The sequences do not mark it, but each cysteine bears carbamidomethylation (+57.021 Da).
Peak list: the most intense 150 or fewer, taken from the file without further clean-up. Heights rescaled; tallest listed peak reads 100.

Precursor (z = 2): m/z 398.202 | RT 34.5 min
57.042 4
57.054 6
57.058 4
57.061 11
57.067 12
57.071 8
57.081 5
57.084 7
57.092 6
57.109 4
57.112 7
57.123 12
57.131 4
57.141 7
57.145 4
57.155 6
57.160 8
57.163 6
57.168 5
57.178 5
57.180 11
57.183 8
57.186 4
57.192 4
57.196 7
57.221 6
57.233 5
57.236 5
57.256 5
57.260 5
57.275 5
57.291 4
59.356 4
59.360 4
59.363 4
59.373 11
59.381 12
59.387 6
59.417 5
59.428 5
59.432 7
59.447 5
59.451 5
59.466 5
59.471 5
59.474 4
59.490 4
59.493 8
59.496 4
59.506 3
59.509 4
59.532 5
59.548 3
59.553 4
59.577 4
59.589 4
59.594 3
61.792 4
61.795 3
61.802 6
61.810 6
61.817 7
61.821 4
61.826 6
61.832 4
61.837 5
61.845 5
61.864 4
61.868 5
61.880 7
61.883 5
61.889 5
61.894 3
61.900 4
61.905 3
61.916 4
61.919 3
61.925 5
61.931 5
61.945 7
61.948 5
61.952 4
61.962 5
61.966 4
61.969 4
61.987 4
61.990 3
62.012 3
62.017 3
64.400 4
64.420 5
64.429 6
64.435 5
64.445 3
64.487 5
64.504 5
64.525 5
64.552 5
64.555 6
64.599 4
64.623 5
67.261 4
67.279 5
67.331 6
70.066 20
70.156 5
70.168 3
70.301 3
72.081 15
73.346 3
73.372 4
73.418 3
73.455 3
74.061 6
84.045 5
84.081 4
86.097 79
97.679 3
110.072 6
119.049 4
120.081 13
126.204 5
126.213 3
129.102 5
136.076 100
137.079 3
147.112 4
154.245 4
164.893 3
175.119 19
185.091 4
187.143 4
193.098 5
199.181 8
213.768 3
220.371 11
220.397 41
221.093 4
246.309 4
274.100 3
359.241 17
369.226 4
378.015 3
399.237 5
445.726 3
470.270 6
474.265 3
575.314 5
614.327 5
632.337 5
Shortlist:
1. YGTDALR [high]
PTMs: none
Molecular formula: C34H54N10O12
Calculated monoisotopic mass: 794.3923 Da
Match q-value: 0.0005
Ion assignments: imm Y (136.076), imm L/I (86.097), y1 (175.119), y3 (359.241), imm T (74.061), a2 (193.098), y6 (632.337), y6-18 (614.327), y5 (575.314), b2 (221.093), y4 (474.265), imm Y 13C (137.079)

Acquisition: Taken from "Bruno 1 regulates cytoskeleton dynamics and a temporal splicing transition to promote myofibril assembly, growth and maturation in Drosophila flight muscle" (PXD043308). This sample is of Drosophila melanogaster origin. The sample: material: flight muscle. The protease here was trypsin. Instrument and fragmentation method: Q Exactive HF, HCD.